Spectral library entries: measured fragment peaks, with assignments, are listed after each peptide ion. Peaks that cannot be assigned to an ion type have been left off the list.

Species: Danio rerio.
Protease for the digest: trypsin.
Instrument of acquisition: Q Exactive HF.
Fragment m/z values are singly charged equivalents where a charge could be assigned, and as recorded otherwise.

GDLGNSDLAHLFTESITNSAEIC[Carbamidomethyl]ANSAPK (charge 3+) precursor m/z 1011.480
216.098	75 (int TN)
226.156	63 (y2-H2O)
244.166	651 (y2)
286.143	70 (b3)
303.128	66 (int TNS)
315.203	116 (y3)
402.239	109 (y4)
516.281	153 (y5)
587.312	206 (y6)
747.347	725 (y7)
770.369	109 (b15-H2O²⁺)
770.843	65 (b15-NH3²⁺)
779.362	71 (b15²⁺)
860.432	865 (y8)
989.472	724 (y9)
1060.507	918 (y10)
1093.524	84 (b11)
1147.534	855 (y11)
1223.566	91 (b23²⁺)
1240.596	421 (b12)
1261.589	924 (y12)
1345.619	227 (y25²⁺)
1362.637	999 (y13)
1470.672	177 (b14)
1539.718	229 (b15-H2O)
1557.742	101 (b15)
1652.783	202 (b16-H2O)
1670.787	143 (b16)
How sure: secure

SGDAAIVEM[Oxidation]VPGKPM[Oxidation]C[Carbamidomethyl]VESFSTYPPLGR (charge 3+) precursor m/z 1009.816
258.109	38 (int DAA)
260.089	78 (b3)
283.176	187 (int PGK)
331.126	57 (b4)
376.157	66 (int VEM[Oxidation])
384.153	170 (b5-H2O)
402.163	355 (b5)
497.238	51 (b6-H2O)
515.249	219 (b6)
539.334	436 (y5)
614.311	38 (b7)
702.395	75 (y6)
743.358	70 (b8)
879.416	51 (b17-NH3²⁺)
890.467	93 (y8)
942.957	35 (y16²⁺)
989.477	94 (b10)
1124.561	140 (y10)
1143.553	69 (b12)
1198.555	43 (y21-H2O²⁺)
1207.586	90 (y21²⁺)
1253.616	134 (y11)
1351.639	511 (b14-NH3)
1692.816	97 (y15-CH4SO)
1756.787	70 (y15)
1757.811	105 (b17-NH3)
2038.979	999 (y18)
2513.186	383 (y22)
How sure: secure

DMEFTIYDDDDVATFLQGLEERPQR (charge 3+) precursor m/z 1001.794
219.081	102 (a2)
226.118	40 (int PQ)
247.075	95 (b2)
249.123	18 (int FT)
261.091	20 (int ME)
376.117	104 (b3)
400.226	15 (y3)
523.189	17 (b4)
556.334	15 (y4)
606.220	49 (b5-H2O)
624.230	27 (b5)
719.321	31 (b6-H2O)
822.445	78 (y14²⁺)
871.435	27 (y15-NH3²⁺)
879.957	89 (y15²⁺)
937.477	81 (y16²⁺)
994.990	129 (y17²⁺)
1190.584	150 (y20²⁺)
2103.989	236 (y18)
2267.064	999 (y19)
2481.195	262 (y21)
2628.268	129 (y22)
How sure: secure

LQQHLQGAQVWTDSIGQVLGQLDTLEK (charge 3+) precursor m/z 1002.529
229.117	81 (int LD)
242.151	91 (b2)
490.289	78 (y4)
605.313	210 (y5)
695.864	140 (b12²⁺)
748.419	107 (b6)
846.456	135 (y7)
876.475	109 (b8)
903.480	858 (y8)
999.528	119 (y9-NH3)
1016.563	999 (y9)
1103.592	468 (b10)
1115.622	368 (y10)
1135.595	96 (b21-H2O²⁺)
1201.125	81 (b22²⁺)
1258.638	128 (b23²⁺)
1282.684	82 (y12-H2O)
1283.661	83 (y12-NH3)
1289.671	356 (b11)
1300.713	596 (y12)
1575.782	178 (b14-NH3)
How sure: secure